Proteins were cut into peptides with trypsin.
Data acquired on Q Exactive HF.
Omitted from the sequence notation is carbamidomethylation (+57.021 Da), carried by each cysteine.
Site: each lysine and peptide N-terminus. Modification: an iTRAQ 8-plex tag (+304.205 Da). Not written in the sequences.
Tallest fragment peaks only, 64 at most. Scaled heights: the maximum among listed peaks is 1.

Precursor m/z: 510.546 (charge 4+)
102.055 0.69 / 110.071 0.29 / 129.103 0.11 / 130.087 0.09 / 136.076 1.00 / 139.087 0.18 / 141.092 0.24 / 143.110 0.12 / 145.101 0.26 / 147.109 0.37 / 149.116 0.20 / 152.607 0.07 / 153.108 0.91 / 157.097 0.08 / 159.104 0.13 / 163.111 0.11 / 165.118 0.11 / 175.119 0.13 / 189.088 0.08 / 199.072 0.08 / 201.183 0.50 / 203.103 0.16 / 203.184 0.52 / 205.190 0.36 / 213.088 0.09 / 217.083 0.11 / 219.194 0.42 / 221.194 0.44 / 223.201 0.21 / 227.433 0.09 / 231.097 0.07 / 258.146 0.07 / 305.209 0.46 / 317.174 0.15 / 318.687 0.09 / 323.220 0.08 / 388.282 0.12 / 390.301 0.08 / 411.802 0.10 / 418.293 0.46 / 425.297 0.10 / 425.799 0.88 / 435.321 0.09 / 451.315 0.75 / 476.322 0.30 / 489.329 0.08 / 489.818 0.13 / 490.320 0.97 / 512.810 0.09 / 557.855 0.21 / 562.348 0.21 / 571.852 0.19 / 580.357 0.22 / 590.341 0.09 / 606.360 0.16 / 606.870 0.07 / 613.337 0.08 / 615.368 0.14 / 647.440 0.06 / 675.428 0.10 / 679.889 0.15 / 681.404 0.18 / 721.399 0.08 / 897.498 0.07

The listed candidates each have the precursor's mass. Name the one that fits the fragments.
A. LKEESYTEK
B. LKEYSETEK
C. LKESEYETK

B, i.e. LKEYSETEK.

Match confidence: high, 99%
Interpreted peaks:
102.055	imm(E)
136.076	imm(Y)
305.209	cleaved tag
390.301	a1
418.293	b1
425.799	b2(2+)
451.315	y1
490.320	b3(2+)
562.348	y2-18
571.852	b4(2+)
580.357	y2
606.360	b5-18(2+)
615.368	b5(2+)
679.889	b6(2+)
681.404	y3
721.399	b7-18(2+)